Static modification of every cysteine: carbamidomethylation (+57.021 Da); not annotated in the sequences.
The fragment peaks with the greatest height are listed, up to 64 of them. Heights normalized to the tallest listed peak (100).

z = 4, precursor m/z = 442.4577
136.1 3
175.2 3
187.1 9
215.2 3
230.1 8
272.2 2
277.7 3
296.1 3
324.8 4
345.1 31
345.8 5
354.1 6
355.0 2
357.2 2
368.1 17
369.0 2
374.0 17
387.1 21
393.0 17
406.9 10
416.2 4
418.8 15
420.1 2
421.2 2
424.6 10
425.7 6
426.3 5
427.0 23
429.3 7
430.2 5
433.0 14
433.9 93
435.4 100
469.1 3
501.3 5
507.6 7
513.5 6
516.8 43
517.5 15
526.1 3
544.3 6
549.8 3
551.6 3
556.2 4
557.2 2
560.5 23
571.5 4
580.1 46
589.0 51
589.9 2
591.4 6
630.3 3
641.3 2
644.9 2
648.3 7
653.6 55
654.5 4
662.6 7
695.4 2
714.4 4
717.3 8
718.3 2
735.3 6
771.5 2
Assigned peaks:
175.2 y1 +R
406.9 y6(2+)
435.4 y7(2+) +G
516.8 y8(2+) +Y
560.5 y9(2+) +S
374.0 y9(3+)
589.0 y10(2+) +G
393.0 y10(3+)
230.1 b2 +TQ
345.1 b3 +D
648.3 b6 +VFG
735.3 b7 +S
368.1 b7(2+)
427.0 b4-NH3 or y7-NH3(2+)
136.1 Y immonium
Candidates, best first:
#1 TQDVFGSYGEENHKR	99%
Error: -0.2 ppm | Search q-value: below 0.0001 | Protein: FAD-binding PCMH-type domain-containing protein (BN1708_008253, A0A0G4N237) | Measured neutral mass: 1765.802 Da | Stretches of unproven order: T1-Q2, V4-F5, E10-K14

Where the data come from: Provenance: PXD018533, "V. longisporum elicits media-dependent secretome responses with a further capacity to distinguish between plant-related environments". The analysed material came from Verticillium longisporum. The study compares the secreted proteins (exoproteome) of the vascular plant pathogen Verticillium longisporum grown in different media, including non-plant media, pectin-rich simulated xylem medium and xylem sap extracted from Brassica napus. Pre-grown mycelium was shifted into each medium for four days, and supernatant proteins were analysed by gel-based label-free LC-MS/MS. Proteolytic enzyme: trypsin. MS/MS on LTQ Orbitrap Velos, fragmentation by CID. MS2 resolution: low (0.5 m/z tolerance).